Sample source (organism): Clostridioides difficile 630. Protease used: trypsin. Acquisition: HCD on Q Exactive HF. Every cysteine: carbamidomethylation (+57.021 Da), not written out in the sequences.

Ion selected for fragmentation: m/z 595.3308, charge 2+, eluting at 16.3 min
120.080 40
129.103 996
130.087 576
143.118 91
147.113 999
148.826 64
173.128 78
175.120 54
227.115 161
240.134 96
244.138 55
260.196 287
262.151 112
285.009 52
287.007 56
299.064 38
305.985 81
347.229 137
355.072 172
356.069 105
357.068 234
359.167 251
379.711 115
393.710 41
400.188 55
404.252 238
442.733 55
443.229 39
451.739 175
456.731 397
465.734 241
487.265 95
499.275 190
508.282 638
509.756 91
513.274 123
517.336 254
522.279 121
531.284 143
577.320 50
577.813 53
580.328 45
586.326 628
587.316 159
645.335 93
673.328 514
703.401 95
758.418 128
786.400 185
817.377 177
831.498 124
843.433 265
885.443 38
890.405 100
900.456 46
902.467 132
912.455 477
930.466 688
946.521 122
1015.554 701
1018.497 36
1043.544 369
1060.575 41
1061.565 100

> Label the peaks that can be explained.
y1 147.113 | y1-H2O 129.103 | a10 1015.554 | b9 930.466 | p-H2O++ 586.326 | y1-NH3 130.087 | b6 673.328 | b9-H2O 912.455 | b9-H2O++ 456.731 | b10 1043.544 | y2 260.196 | b8 843.433 | y5 517.336 | b3 359.167 | b9++ 465.734 | y4 404.252 | b2-NH3 227.115 | y3 347.229 | a9 902.467 | y8 831.498 | b10-H2O++ 513.274 | y9 946.521 | b10++ 522.279 | y7 703.401 | b4 487.265 | a6 645.335 | b2 244.138 | b7++ 393.710

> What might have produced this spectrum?
SRDKGEIGSIK
Conf.: 99%

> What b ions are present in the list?
b2, b3, b4, b6, b7, b8, b9 and b10.